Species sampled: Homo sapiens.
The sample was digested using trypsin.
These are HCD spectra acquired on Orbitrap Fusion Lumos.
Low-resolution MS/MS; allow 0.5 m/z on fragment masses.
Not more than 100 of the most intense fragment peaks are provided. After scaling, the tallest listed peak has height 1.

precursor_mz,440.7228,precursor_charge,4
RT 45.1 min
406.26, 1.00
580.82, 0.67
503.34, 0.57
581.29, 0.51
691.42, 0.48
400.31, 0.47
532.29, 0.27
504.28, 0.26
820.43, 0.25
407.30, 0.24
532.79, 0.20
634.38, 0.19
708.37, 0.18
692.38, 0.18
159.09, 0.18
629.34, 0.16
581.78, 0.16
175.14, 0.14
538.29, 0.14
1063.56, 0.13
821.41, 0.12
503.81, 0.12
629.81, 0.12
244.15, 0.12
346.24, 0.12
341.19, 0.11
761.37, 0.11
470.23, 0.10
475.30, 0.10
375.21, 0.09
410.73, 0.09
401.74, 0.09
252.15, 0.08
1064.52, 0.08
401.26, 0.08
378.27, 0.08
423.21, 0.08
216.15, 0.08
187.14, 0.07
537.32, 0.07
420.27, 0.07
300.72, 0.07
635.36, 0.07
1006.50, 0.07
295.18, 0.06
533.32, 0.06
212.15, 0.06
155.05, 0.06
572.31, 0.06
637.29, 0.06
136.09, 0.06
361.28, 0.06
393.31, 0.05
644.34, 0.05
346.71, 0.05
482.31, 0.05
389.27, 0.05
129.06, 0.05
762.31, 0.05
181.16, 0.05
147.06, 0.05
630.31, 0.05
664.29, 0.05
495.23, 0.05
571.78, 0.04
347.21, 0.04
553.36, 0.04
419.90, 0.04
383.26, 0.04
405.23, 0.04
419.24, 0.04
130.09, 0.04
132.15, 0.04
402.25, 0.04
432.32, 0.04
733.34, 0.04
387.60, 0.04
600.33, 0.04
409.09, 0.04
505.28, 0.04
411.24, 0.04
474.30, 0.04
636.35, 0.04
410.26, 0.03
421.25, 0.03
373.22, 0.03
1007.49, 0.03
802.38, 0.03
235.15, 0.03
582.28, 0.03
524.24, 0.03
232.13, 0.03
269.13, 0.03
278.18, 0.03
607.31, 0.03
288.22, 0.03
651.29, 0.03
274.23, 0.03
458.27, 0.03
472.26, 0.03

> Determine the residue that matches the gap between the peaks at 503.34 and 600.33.
Measured gap 96.99 versus residue mass 97.05: a match to proline (P).

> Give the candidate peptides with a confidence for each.
KYGGPPPGWEGPHPQR (confident, 99%)

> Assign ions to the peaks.
136.09 Y immonium | 159.09 W immonium | 175.14 y1+ | 252.15 b5++ | 274.23 b2-H2O+ | 346.24 y6++ | 383.26 y3-NH3+ | 389.27 b4-NH3+ | 400.31 y3+ | 401.26 y3+ isotope | 406.26 b4+ | 407.30 b4+ isotope | 410.73 y7++ | 475.30 a5+ | 503.34 b5+ | 503.81 y8++ | 532.29 y9++ | 537.32 y4+ | 580.82 y10++ | 600.33 b6+ | 629.34 y11++ | 634.38 y5+ | 635.36 y5+ isotope | 691.42 y6+ | 692.38 y6+ isotope | 820.43 y7+ | 821.41 y7+ isotope | 1006.50 y8+ | 1007.49 y8+ isotope | 1063.56 y9+ | 1064.52 y9+ isotope

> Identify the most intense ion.
The ion b4+ accounts for m/z 406.26: the first 4 residues (KYGG), charge 1+.

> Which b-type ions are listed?
b4, b5 and b6.